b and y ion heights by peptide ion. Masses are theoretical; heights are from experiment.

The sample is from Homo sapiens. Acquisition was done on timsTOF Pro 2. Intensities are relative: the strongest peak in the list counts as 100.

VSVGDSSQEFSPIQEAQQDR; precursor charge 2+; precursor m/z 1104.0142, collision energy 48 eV
290.146 <39%> (y2), 418.204 <8%> (y3), 458.225 <64%> (b5), 545.257 <48%> (b6),
546.263 <53%> (y4), 617.300 <23%> (y5), 632.289 <51%> (b7), 746.343 <52%> (y6),
874.401 <35%> (y7), 889.390 <20%> (b9), 1084.538 <100%> (y9), 1123.490 <28%> (b11),
1171.570 <37%> (y10), 1318.639 <18%> (y11), 1575.740 <33%> (y13), 1662.772 <20%> (y14)

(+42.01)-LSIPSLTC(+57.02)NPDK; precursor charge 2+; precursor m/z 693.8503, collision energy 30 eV
243.134 <75%> (b2), 262.140 <61%> (y2), 359.193 <44%> (y3), 540.303 <46%> (b5),
653.387 <40%> (b6), 734.314 <100%> (y6), 847.398 <52%> (y7), 1125.561 <46%> (b10),
1144.567 <44%> (y10)

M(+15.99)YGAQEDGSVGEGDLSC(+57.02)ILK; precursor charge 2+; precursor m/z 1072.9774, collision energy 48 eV
368.127 <100%> (b3), 439.165 <72%> (b4), 567.223 <100%> (b5), 620.344 <34%> (y5),
696.266 <86%> (b6), 733.428 <87%> (y6), 811.293 <49%> (b7), 905.476 <52%> (y8),
1091.540 <88%> (y10), 1190.609 <55%> (y11)

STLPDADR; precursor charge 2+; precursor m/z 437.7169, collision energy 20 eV
302.171 <22%> (b3), 361.183 <24%> (y3), 476.210 <34%> (y4), 573.263 <100%> (y5),
686.347 <30%> (y6), 787.394 <20%> (y7)

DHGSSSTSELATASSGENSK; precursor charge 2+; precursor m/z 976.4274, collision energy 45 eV
310.115 <33%> (b3), 571.211 <40%> (b6), 708.316 <100%> (y7), 1072.454 <12%> (b11),
1280.596 <32%> (y13), 1468.676 <27%> (y15)

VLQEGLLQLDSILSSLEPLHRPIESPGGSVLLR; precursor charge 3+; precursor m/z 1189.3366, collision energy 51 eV
527.282 <74%> (b5), 640.366 <73%> (b6), 753.451 <36%> (b7), 864.499 <91%> (y16(2+)),
1224.695 <42%> (y12), 1407.280 <100%> (y26(2+))

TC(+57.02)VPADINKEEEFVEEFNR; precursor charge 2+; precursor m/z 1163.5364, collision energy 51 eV
262.086 <100%> (b2), 436.230 <34%> (y3), 458.207 <37%> (b4), 565.273 <84%> (y4),
644.271 <80%> (b6), 694.315 <51%> (y5), 940.452 <64%> (y7), 1069.495 <62%> (y8),
1198.537 <39%> (y9), 1257.578 <41%> (b11), 1533.689 <61%> (b13), 1569.718 <22%> (y12)

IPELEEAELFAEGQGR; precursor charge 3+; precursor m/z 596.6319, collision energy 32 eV
340.187 <69%> (b3), 417.220 <58%> (y4), 453.271 <47%> (b4), 503.751 <72%> (y9(2+)),
546.263 <100%> (y5), 617.300 <86%> (y6), 711.356 <27%> (b6), 764.369 <66%> (y7),
782.393 <81%> (b7), 877.453 <41%> (y8), 911.436 <23%> (b8), 1024.520 <21%> (b9),
1242.625 <4%> (b11)

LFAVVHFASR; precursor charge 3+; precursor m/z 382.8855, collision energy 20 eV
261.160 <28%> (b2), 309.161 <49%> (y5(2+)), 333.188 <34%> (y3), 358.696 <32%> (y6(2+)),
408.230 <35%> (y7(2+)), 443.748 <100%> (y8(2+)), 480.257 <38%> (y4), 517.283 <91%> (y9(2+)),
617.315 <29%> (y5), 716.384 <25%> (y6), 815.452 <22%> (y7), 886.489 <21%> (y8)

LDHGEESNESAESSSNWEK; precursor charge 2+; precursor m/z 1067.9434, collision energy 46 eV
366.177 <67%> (b3), 423.199 <92%> (b4), 462.235 <72%> (y3), 552.241 <100%> (b5),
576.278 <65%> (y4), 837.374 <67%> (y7), 1011.401 <24%> (b9), 1124.485 <80%> (y10),
1454.603 <48%> (y13)